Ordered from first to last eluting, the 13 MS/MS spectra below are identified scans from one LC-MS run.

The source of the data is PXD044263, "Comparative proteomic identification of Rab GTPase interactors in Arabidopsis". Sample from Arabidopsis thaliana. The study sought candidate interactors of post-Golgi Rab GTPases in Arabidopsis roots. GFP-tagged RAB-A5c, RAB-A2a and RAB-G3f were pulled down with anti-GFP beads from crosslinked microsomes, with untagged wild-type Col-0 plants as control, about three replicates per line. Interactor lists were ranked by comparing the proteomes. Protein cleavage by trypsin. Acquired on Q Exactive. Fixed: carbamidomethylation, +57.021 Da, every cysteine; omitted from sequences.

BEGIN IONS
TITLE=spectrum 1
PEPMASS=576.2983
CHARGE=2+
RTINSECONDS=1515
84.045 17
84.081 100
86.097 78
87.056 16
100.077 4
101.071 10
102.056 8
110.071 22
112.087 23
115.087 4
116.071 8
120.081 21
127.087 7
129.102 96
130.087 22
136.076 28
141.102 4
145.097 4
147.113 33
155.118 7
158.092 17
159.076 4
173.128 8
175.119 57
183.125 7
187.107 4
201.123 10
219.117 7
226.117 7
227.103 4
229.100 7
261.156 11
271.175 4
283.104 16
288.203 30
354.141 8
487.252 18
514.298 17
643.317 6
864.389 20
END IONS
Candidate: (pyro)-QGNAQRPEIR 0.99
Chemical formula: C47H78N18O16
Calculated monoisotopic mass: 1150.5843 Da
Neutral mass: 1150.582 Da
Peak identities:
84.045 → a_1
86.097 → Imm-L/I
87.056 → Imm-N
101.071 → Imm-Q
102.056 → Imm-E
112.087 → Imm-R-NH3
158.092 → y_1-NH3
175.119 → y_1
271.175 → y_2-NH3
283.104 → b_3
288.203 → y_2
354.141 → b_4
514.298 → y_4
864.389 → b_8

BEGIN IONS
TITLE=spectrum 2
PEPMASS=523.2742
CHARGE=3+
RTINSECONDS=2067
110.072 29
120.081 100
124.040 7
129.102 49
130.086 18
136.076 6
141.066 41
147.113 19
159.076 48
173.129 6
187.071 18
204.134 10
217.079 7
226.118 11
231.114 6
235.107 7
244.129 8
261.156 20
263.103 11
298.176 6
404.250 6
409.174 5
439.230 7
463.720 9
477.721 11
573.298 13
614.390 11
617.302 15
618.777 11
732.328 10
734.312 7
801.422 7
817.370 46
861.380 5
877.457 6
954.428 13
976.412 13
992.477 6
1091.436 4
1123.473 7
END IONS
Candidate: SRITDEDHPLSLGK 0.90
Chemical formula: C66H110N20O24
Calculated monoisotopic mass: 1566.8002 Da
Neutral mass: 1566.801 Da
Peak identities:
110.072 → Imm-H
129.102 → y_1-H2O
130.086 → y_1-NH3
147.113 → y_1
204.134 → y_2
298.176 → int. PLS
404.250 → y_4
477.721 → b_8++
573.298 → b_5
614.390 → y_6
617.302 → b_11-H2O++
817.370 → b_7
954.428 → b_8

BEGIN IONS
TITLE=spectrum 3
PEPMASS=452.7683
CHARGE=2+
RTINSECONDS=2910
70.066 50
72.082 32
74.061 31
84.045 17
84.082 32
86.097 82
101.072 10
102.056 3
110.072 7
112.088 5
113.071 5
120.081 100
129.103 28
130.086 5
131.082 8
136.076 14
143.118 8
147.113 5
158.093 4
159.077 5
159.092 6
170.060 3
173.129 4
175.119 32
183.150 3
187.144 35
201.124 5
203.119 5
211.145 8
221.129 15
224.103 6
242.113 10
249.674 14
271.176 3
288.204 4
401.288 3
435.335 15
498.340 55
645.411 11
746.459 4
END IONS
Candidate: ASTFPLIR 0.99
Chemical formula: C42H69N11O11
Calculated monoisotopic mass: 903.5178 Da
Neutral mass: 903.522 Da
Peak identities:
70.066 → Imm-P
74.061 → Imm-T
86.097 → Imm-L/I
112.088 → Imm-R-NH3
120.081 → Imm-F
131.082 → a_2
158.093 → y_1-NH3
159.077 → b_2
175.119 → y_1
183.150 → int. PL-CO
211.145 → int. PL
242.113 → b_3-H2O
249.674 → y_4++
271.176 → y_2-NH3
288.204 → y_2
401.288 → y_3
498.340 → y_4
645.411 → y_5
746.459 → y_6

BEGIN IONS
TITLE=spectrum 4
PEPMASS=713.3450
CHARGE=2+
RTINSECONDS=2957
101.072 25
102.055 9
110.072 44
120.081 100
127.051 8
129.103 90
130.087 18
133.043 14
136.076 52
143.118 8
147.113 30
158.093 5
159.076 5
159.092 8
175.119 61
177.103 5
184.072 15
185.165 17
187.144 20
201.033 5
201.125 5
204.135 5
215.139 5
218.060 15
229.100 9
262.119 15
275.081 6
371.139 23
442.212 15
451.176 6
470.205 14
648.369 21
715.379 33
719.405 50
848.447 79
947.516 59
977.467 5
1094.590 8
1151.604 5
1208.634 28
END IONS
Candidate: GCGGFVEASSSLVR 0.99
Chemical formula: C59H96N18O21S
Calculated monoisotopic mass: 1424.6718 Da
Neutral mass: 1424.675 Da
Peak identities:
102.055 → Imm-E
120.081 → Imm-F
133.043 → Imm-C(cam)
158.093 → y_1-NH3
159.076 → int. AS
175.119 → y_1
201.125 → int. SL
218.060 → b_2
262.119 → int. GGF
275.081 → b_3
648.369 → y_6
719.405 → y_7
848.447 → y_8
947.516 → y_9
1094.590 → y_10
1151.604 → y_11
1208.634 → y_12

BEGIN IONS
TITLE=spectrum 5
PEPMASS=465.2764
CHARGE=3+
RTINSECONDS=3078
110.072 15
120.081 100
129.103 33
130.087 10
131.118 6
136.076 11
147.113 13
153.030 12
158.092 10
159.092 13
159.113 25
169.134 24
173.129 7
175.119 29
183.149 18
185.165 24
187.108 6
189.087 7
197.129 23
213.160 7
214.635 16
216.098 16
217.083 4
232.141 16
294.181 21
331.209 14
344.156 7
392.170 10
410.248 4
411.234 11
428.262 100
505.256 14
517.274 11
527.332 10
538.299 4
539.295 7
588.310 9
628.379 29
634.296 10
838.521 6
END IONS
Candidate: VLNTGAPITVPVGR 0.99
Chemical formula: C62H108N18O18
Calculated monoisotopic mass: 1392.8089 Da
Neutral mass: 1392.807 Da
Peak identities:
158.092 → y_1-NH3
175.119 → y_1
185.165 → a_2
213.160 → b_2
214.635 → y_4++
232.141 → y_2
331.209 → y_3
344.156 → int. NTGA
411.234 → y_4-NH3
428.262 → y_4
527.332 → y_5
538.299 → b_6-H2O
628.379 → y_6
838.521 → y_8

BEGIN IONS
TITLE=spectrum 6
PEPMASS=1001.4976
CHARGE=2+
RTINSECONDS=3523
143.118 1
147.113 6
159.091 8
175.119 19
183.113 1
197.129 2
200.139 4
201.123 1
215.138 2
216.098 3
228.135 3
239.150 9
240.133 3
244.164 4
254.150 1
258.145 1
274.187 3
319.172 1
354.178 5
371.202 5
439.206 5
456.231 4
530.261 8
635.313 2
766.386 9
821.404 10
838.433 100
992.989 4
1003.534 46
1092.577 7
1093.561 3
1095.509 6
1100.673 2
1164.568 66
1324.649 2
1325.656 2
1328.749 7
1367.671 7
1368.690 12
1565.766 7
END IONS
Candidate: VRDTYPFGLDPVWHGSR 0.90
Chemical formula: C92H132N26O25
Calculated monoisotopic mass: 2000.9857 Da
Neutral mass: 2000.981 Da
Peak identities:
159.091 → Imm-W
175.119 → y_1
197.129 → int. PV
239.150 → b_2-NH3
319.172 → y_3
354.178 → b_3-NH3
371.202 → b_3
439.206 → y_4-NH3
456.231 → y_4
530.261 → int. PFGLD
635.313 → b_5
821.404 → y_7-NH3
838.433 → y_7
992.989 → parent-NH3++
1164.568 → b_10
1367.671 → y_12

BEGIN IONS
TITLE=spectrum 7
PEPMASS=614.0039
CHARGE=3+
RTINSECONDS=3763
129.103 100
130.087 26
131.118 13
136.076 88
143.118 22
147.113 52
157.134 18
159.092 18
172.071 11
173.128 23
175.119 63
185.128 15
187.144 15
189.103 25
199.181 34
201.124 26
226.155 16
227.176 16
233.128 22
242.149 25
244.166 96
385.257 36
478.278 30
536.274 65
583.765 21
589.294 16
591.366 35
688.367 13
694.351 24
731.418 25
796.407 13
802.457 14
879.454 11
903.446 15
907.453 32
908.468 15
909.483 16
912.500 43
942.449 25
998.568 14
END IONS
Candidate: HVLAGIASALGGVSAPYEK 0.90
Chemical formula: C83H134N22O25
Calculated monoisotopic mass: 1838.9890 Da
Neutral mass: 1838.990 Da
Peak identities:
129.103 → y_1-H2O
130.087 → y_1-NH3
136.076 → Imm-Y
147.113 → y_1
242.149 → int. LAG
478.278 → b_5
536.274 → y_4
589.294 → y_5-H2O
591.366 → b_6
694.351 → y_6
731.418 → b_8-H2O
802.457 → b_9-H2O
907.453 → y_9

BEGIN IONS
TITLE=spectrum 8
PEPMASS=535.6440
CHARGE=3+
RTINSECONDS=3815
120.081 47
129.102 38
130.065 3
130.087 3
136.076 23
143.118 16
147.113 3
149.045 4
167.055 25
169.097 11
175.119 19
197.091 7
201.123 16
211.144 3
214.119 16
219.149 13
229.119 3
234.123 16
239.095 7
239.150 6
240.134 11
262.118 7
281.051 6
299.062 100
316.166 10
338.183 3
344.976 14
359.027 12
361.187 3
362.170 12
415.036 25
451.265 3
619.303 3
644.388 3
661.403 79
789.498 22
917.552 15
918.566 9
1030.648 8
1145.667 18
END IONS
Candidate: VNFVDLQKPLLYR 0.99
Chemical formula: C76H121N19O19
Calculated monoisotopic mass: 1603.9086 Da
Neutral mass: 1603.910 Da
Peak identities:
120.081 → Imm-F
136.076 → Imm-Y
175.119 → y_1
197.091 → b_2-NH3
201.123 → int. DL-CO
211.144 → int. PL
214.119 → b_2
229.119 → int. DL
234.123 → int. NF-CO
262.118 → int. NF
338.183 → y_2
361.187 → b_3
362.170 → int. FVD
451.265 → y_3
661.403 → y_5
789.498 → y_6
917.552 → y_7
1030.648 → y_8
1145.667 → y_9

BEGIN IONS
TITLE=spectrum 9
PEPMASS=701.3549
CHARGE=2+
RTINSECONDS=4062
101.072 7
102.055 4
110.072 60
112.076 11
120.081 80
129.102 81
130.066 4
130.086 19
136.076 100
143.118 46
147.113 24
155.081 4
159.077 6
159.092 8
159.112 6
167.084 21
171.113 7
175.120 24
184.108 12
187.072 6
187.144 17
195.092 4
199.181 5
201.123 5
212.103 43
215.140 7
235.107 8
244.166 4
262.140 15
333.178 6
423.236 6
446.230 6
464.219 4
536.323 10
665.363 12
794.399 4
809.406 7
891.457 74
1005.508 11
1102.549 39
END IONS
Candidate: ADIPNPEELFTR 0.99
Chemical formula: C62H96N16O21
Calculated monoisotopic mass: 1400.6936 Da
Neutral mass: 1400.695 Da
Peak identities:
102.055 → Imm-E
120.081 → Imm-F
159.077 → a_2
175.120 → y_1
187.072 → b_2
423.236 → y_3
446.230 → y_7++
536.323 → y_4
665.363 → y_5
794.399 → y_6
891.457 → y_7
1005.508 → y_8
1102.549 → y_9

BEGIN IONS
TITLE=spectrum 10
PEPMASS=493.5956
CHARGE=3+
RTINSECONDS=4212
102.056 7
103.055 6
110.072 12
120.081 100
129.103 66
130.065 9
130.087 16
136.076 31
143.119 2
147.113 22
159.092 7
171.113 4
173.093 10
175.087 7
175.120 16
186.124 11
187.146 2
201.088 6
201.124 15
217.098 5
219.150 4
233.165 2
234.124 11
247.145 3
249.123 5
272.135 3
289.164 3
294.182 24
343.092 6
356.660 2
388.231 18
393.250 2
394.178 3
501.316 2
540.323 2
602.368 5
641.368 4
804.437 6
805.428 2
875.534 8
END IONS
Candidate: NFDIGKYTFVFK 0.99
Chemical formula: C73H103N15O18
Calculated monoisotopic mass: 1477.7606 Da
Neutral mass: 1477.765 Da
Peak identities:
120.081 → Imm-F
129.103 → y_1-H2O
130.087 → y_1-NH3
136.076 → Imm-Y
143.119 → int. IG-CO
147.113 → y_1
171.113 → int. IG
186.124 → int. GK
219.150 → int. FV-CO
234.124 → a_2
247.145 → int. FV
249.123 → int. TF
294.182 → y_2
393.250 → y_3
540.323 → y_4
641.368 → y_5
804.437 → y_6

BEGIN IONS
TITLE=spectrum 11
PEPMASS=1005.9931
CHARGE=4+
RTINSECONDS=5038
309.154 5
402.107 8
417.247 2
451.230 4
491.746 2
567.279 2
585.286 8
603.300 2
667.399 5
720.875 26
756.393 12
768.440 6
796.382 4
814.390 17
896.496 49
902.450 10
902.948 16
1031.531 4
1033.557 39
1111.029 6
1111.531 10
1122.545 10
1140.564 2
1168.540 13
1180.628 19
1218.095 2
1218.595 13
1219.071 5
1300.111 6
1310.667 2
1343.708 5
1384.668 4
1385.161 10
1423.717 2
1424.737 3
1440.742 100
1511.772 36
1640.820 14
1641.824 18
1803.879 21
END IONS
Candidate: IASETTPNPAASIGLYVDCGSIYEAPYFHGATHLLER 0.99
Chemical formula: C180H270N46O57S
Calculated monoisotopic mass: 4019.9364 Da
Neutral mass: 4019.943 Da
Peak identities:
309.154 → int. PNP
417.247 → y_3
451.230 → int. PNPAA
585.286 → b_6-H2O
603.300 → b_6
667.399 → y_5
720.875 → y_12++
756.393 → y_13++
768.440 → y_6
796.382 → b_8-H2O
814.390 → b_8
896.496 → y_8
902.450 → y_15++
902.948 → y_15++ isotope
1033.557 → y_9
1111.029 → y_19++
1111.531 → y_19++ isotope
1122.545 → b_12-H2O
1140.564 → b_12
1168.540 → y_20++
1180.628 → y_10
1218.095 → y_21++
1310.667 → b_14
1343.708 → y_11
1384.668 → y_24++
1385.161 → y_24++ isotope
1440.742 → y_12
1511.772 → y_13
1640.820 → y_14
1641.824 → y_14 isotope
1803.879 → y_15

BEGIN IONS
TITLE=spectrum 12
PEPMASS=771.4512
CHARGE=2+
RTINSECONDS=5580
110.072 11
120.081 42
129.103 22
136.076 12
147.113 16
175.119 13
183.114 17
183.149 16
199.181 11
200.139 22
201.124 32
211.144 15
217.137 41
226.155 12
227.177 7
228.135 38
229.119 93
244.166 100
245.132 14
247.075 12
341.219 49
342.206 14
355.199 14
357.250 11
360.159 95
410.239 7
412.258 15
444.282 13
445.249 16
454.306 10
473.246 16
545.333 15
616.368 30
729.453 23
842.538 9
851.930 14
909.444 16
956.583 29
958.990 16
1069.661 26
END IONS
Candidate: LDMIINLLATSLPK 0.99
Chemical formula: C70H124N16O20S
Calculated monoisotopic mass: 1540.8899 Da
Neutral mass: 1540.888 Da
Peak identities:
129.103 → y_1-H2O
147.113 → y_1
183.149 → int. LP-CO
199.181 → int. II-CO
200.139 → int. IN-CO
201.124 → a_2
211.144 → int. LP
217.137 → int. MI-CO
226.155 → y_2-H2O
227.177 → int. II
228.135 → int. IN
229.119 → b_2
244.166 → y_2
245.132 → int. MI
247.075 → int. DM
341.219 → int. IIN
357.250 → y_3
360.159 → b_3
412.258 → int. NLLA
444.282 → y_4
445.249 → a_4
454.306 → int. IINL
473.246 → b_4
545.333 → y_5
616.368 → y_6
729.453 → y_7
842.538 → y_8
956.583 → y_9
1069.661 → y_10

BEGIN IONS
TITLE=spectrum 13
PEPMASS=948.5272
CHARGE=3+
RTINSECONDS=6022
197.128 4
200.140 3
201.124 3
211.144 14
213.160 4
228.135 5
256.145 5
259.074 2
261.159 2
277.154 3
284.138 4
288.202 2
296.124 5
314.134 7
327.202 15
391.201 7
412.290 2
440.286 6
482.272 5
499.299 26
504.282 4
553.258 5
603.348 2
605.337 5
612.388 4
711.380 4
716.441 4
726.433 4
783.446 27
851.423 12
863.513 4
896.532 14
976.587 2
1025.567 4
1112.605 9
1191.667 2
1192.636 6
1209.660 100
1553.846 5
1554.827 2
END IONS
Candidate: LVNLYLFINSLSGSIPSEIGNLPNLR 0.99
Chemical formula: C130H211N33O38
Calculated monoisotopic mass: 2842.5593 Da
Neutral mass: 2842.560 Da
Peak identities:
200.140 → int. NL-CO
201.124 → int. SL
211.144 → int. IP
213.160 → b_2
228.135 → int. NL
261.159 → int. LF
277.154 → int. LY
288.202 → y_2
296.124 → int. PSE-H2O
314.134 → int. PSE
327.202 → b_3
391.201 → int. NLY
412.290 → a_4
440.286 → b_4
482.272 → y_4-NH3
499.299 → y_4
504.282 → y_9-H2O++
603.348 → b_5
605.337 → y_11++
612.388 → y_5
716.441 → b_6
726.433 → y_6
783.446 → y_7
863.513 → b_7
896.532 → y_8
976.587 → b_8
1025.567 → y_9
1112.605 → y_10
1191.667 → y_11-H2O
1192.636 → y_11-NH3
1209.660 → y_11
1553.846 → y_15